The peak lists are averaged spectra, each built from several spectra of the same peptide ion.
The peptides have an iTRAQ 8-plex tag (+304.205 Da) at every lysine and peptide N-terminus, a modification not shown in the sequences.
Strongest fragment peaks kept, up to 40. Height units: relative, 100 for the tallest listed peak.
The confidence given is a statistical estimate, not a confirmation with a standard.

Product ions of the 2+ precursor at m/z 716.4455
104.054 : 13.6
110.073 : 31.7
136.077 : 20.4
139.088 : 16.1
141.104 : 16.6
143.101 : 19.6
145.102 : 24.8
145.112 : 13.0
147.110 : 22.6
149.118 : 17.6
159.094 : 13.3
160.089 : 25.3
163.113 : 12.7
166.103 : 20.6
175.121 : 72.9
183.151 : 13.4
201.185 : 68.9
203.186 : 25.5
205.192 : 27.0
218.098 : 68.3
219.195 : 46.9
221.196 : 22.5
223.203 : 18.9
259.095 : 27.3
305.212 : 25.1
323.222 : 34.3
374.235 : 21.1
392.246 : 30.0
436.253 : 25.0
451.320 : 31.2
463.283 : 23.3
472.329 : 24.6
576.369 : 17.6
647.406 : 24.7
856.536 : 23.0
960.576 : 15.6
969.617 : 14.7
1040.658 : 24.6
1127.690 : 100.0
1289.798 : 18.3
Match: SALALAELAIR
Certainty: high
Modified residues: only the fixed ones
Share of listed intensity explained: 27%
Cleavages seen: 6 of 10
Protein match: Succinate-semialdehyde dehydrogenase [NADP(+)] GabD (gabD, P25526)
Organism: Escherichia coli
Stretches of unproven order: L5-E7, L8-I10
Fragment matches:
| m/z | ion |
|---|---|
| 175.121 | y1 |
| 305.212 | whole tag |
| 392.246 | b1 |
| 463.283 | b2 |
| 472.329 | y4 |
| 576.369 | b3 |
| 647.406 | b4 |
| 856.536 | y8 |
| 960.576 | b7 |
| 969.617 | y9 |
| 1040.658 | y10 |

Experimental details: The sample is from Escherichia coli. Fragmentation mode: HCD.